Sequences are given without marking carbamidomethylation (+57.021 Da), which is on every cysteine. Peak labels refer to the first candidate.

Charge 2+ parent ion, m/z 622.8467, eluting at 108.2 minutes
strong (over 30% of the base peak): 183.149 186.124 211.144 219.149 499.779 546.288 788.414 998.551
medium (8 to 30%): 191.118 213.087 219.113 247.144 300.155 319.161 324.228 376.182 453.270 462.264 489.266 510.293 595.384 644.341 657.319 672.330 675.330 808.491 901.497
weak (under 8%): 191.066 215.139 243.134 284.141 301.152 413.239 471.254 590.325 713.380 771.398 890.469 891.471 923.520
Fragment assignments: 191.066: y2, 319.161: y3, 376.182: y4, 489.266: y5, 546.288: y6, 675.330: y7, 788.414: y8, 901.497: y9, 998.551: y10, 499.779: y10^2+, 247.144: b2, 301.152: y3-H2O, 471.254: y5-H2O, 657.319: y7-H2O, 219.149: a2, 183.149: int. PL-CO, 186.124: int. GK, 211.144: int. PL, 215.139: int. LE-CO, 243.134: int. LE, 300.155: int. LEG, 324.228: int. PLL, 413.239: int. LLEG, 453.270: int. PLLE, 510.293: int. PLLEG
Proposed peptide: FVPLLEGLGKDG (0.99)
Molecular formula: C58H93N13O17
Calculated monoisotopic mass: 1243.6812 Da
Intensity explained: 85%
Measured neutral mass: 1243.679 Da
Stretches of unproven order: F1-V2, D11-G12

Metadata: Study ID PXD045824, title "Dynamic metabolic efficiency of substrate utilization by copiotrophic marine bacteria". The study covers Alteromonas macleodii and Ruegeria pomeroyi DSS-3. Sample conditions: strain: DSS-3; material: cells; medium: glucose + acetate. Protease for the digest: trypsin. Instrument of acquisition: Orbitrap Fusion.